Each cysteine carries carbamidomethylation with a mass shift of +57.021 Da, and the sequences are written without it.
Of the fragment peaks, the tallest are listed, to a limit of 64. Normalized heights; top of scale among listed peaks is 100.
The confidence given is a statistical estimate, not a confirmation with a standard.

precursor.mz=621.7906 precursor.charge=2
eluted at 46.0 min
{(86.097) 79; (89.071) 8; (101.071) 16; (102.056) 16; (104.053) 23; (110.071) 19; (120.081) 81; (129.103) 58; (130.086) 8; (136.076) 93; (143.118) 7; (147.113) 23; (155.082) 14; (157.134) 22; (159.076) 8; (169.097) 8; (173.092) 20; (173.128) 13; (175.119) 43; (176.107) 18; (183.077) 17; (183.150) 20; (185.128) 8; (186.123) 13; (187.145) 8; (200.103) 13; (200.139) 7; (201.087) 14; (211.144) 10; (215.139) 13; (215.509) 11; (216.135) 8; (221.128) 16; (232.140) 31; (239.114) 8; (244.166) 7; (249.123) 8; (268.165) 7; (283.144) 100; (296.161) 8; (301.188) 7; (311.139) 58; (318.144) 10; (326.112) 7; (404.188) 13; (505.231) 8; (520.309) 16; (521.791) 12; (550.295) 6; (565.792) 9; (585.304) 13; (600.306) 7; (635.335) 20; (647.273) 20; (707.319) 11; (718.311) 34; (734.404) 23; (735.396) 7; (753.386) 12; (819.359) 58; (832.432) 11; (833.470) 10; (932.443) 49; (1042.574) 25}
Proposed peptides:
  YFLTANEGDGR: 0.99
Mods: none
Molecular formula: C54H79N15O19
Theoretical neutral mass: 1241.5677 Da
Error: -0.8 ppm
Share of listed intensity explained: 54%
Bond coverage: 7 of 10
Protein match: Alkaline phosphatase (Esi_0016_0048, D7FLI4)
Identified fragments:
mz,ion
86.097,immonium L/I
102.056,immonium E
120.081,immonium F
136.076,immonium Y
155.082,internal TA-H2O
173.092,internal TA
175.119,y1
187.145,internal LT-CO
215.139,internal LT
232.140,y2
283.144,a2
311.139,b2
404.188,y4
647.273,y6
718.311,y7
819.359,y8
932.443,y9

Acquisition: The sample under study is from Ectocarpus siliculosus. Digestion: trypsin. The instrument was Q Exactive HF-X, and the fragmentation method was HCD.